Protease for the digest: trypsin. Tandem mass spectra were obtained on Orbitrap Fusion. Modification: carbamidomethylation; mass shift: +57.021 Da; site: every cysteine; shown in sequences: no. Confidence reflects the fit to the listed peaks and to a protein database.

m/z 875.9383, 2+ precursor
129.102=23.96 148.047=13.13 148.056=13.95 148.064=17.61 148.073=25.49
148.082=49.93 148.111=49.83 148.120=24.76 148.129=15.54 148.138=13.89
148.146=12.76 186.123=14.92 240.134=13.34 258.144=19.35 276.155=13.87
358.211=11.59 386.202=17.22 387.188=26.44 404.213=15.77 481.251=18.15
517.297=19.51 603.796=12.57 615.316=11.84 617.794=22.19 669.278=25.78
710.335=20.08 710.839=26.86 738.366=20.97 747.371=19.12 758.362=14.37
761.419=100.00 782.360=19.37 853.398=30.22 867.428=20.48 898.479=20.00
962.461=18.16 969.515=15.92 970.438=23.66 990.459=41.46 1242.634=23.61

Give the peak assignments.
276.155: y2 +EK
404.213: y3 +Q
517.297: y4 +I
761.419: y6 +PF
898.479: y7 +H
969.515: y8 +A
1242.634: y10 +CL
747.371: y12^2+ +NH
258.144: b3 +ASV
669.278: b6 +NHC
782.360: b7 +L
853.398: b8 +A
990.459: b9 +H
617.794: b11^2+ +PF
738.366: b13^2+ +IQ
129.102: y1-18
386.202: y3-18
387.188: y3-17
240.134: b3-18
962.461: a9
867.428: parent-17^2+
358.211: int PFI
615.316: int PFIQE

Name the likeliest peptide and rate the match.
  ASVNHCLAHPFIQEK - 0.99

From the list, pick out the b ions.
b3, b6, b7, b8, b9, b11 and b13.

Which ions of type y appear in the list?
y2, y3, y4, y6, y7, y8, y10 and y12.

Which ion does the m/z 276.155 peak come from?
The peak at m/z 276.155 belongs to y2, i.e. the last 2 residues (EK), charge 1+.